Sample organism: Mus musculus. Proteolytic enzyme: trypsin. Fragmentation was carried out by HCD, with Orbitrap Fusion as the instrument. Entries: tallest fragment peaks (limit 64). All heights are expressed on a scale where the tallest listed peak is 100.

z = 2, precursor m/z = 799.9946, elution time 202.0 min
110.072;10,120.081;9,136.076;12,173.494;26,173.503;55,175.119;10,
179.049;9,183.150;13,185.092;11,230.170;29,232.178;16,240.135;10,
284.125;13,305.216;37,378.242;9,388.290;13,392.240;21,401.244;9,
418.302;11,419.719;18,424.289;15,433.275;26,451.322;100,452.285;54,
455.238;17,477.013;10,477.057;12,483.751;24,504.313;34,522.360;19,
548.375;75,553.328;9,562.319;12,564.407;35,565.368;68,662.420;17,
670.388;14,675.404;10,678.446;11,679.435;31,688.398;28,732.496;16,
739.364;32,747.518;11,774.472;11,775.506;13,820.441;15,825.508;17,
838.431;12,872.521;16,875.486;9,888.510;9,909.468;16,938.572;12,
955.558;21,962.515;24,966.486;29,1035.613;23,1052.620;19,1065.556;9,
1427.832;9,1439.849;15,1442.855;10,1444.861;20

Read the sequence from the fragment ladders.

The precursor's neutral mass is 1597.975 Da, given m/z 799.9946 and charge 2+.

From a start of one proton (1.007), the b ions read from the N-terminal end:
b1 433.275: +432.268 = Q with the terminal +304.21
b2 562.319: +129.044 = E
b3 675.404: +113.085 = L/I
b4 774.472: +99.068 = V
b5 888.510: +114.038 = N
Final b -> MH+ less water: 692.46 = a stretch that the mass alone does not identify

These singly charged ions give only part of the sequence: [TMTpro]-QELVN<692.46>. Any L could be I.

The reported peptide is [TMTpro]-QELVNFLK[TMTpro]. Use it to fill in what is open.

The gap of 692.46 is FLK[TMTpro], calculated 692.455.
The whole peptide comes to 1597.969 Da, against 1597.975 measured.

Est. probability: 99%
Identified fragments:
y1 451.322
y2 564.407
b1 433.275
b2 562.319
b3 675.404
b4 774.472
b5 888.510
immonium F 120.081
whole tag 305.216
Another precursor seems to contribute: [TMTpro]-FLPIYNPK[TMTpro] (2+, m/z 800.49): y2 548.375, b2 565.368, b3 662.420, b4 775.506, b5 938.572, b6 1052.620